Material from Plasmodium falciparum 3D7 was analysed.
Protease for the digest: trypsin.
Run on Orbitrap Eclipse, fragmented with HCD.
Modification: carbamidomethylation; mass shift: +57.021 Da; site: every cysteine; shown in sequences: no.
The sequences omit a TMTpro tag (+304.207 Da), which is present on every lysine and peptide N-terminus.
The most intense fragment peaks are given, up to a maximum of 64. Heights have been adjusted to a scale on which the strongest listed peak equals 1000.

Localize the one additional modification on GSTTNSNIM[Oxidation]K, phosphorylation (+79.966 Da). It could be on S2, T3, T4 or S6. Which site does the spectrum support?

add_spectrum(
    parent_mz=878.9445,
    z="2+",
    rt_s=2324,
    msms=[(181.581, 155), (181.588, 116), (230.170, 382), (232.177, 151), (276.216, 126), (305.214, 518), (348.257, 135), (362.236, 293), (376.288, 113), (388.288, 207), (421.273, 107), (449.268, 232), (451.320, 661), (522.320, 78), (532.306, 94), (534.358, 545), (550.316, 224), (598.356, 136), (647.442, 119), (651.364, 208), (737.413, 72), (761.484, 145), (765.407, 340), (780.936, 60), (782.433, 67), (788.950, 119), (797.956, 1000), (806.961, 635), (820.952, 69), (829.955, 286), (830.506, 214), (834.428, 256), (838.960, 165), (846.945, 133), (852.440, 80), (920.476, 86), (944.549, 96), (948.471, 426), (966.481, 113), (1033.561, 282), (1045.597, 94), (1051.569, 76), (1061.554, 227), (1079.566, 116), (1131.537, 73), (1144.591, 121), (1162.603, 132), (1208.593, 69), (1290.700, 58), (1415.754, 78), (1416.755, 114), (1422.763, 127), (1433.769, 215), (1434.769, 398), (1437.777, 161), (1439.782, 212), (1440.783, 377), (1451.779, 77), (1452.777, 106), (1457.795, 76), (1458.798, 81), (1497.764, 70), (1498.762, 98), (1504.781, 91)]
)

The modification must be on S6, not on T4, to fit b4 at 651.364 and b5 at 765.407. With the modification on S6 there is a fit to b3 at 550.316, b4 at 651.364 and b5 at 765.407; with it on T3 there is not. ion(s): b2 at 449.268, b3 at 550.316 and b5 at 765.407 | fits: S6 | does not fit: S2. The peptide is GSTTNS[Phospho]NIM[Oxidation]K; the site is S6.

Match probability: 0.99
Fragment ions: 305.214 (tag ion), 362.236 (b1), 421.273 (a2), 449.268 (b2), 451.320 (y1), 522.320 (a3), 532.306 (b3-H2O), 534.358 (y2-CH4SO), 550.316 (b3), 598.356 (y2), 647.442 (y3-CH4SO), 651.364 (b4), 737.413 (a5), 761.484 (y4-CH4SO), 765.407 (b5), 829.955 (parent-H3PO4 2+), 834.428 (b6-H3PO4), 846.945 (parent-CH4SO 2+), 948.471 (b7-H3PO4), 1061.554 (b8-H3PO4), 1208.593 (b9-H3PO4)